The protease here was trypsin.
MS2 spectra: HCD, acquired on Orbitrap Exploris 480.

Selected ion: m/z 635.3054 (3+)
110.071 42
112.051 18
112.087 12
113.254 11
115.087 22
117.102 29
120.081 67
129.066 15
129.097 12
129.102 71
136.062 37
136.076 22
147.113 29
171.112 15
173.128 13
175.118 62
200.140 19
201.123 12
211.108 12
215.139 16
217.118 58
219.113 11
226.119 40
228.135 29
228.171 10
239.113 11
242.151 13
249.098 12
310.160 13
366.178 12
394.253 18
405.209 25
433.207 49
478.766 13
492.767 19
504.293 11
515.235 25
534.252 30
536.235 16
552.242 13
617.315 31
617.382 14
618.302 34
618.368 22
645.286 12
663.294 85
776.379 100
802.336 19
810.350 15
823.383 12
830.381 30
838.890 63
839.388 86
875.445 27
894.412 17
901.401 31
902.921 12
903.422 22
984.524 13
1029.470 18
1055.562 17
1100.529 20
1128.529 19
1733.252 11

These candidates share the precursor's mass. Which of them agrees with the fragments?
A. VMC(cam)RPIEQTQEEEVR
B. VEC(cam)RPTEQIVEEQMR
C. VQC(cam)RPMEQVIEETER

Answer: C

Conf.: very high
What each peak is:
mz,ion
175.118,y1
405.209,y3
534.252,y4
663.294,y5
776.379,y6
875.445,y7
838.890,y13++
902.921,y14++
228.135,b2
901.401,b7
1029.470,b8
515.235,b8++
1128.529,b9
645.286,y5-H2O
830.381,y13-NH3++
894.412,y14-NH3++
211.108,b2-NH3
200.140,a2
1100.529,a9
112.087,Imm-R-NH3
839.388,y13++ isotope
903.422,y14++ isotope